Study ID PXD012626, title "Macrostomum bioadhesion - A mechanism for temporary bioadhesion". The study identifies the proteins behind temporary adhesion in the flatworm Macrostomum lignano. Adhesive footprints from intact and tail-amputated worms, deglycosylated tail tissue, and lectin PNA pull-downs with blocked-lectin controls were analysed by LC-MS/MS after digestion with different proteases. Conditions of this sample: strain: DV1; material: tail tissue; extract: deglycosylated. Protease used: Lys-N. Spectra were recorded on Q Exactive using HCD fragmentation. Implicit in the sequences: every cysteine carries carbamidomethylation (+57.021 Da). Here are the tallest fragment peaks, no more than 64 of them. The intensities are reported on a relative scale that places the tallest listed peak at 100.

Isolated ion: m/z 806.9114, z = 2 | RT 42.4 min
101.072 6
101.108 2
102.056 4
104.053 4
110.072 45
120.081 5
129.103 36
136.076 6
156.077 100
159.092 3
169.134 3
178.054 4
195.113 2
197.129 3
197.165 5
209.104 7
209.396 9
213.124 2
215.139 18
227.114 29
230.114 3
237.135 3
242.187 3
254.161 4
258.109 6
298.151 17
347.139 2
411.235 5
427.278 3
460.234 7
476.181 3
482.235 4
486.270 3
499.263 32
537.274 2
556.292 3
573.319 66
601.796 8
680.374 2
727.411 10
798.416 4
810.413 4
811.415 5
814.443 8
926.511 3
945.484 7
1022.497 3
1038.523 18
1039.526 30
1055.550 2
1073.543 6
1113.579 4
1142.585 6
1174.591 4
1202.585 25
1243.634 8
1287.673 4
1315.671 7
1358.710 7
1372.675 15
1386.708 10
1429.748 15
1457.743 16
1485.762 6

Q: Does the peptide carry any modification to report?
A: Yes, specifically acetylation on the N-terminus.

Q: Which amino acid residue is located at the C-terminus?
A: H, that is, histidine.

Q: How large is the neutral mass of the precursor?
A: Take the m/z, subtract 1.00728, multiply what remains by 2, and you get 1611.808 Da.

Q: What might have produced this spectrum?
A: [+42.0106]-SSLRQISMQEIAAH - 0.99

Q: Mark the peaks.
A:
mz,ion
156.077,y1
227.114,y2
298.151,y3
411.235,y4
486.270,b4
727.411,b6
814.443,b7
945.484,b8
1073.543,b9
537.274,b9^2
1202.585,b10
601.796,b10^2
1315.671,b11
1386.708,b12
1457.743,b13
209.104,y2-H2O
102.056,a1
1174.591,a10
1287.673,a11
1358.710,a12
1429.748,a13
230.114,QE-CO internal
258.109,QE internal
347.139,SMQ internal
476.181,SMQE internal
101.072,imm. Q
104.053,imm. M
110.072,imm. H
Apparently also in the isolation window: KIETSEFVRYLQT, charge 2, m/z 807.44; its peaks: b2 242.187, y5 680.374, y7 926.511, y8 1055.550, y9 1142.585, y10 1243.634, y11 1372.675, y12 1485.762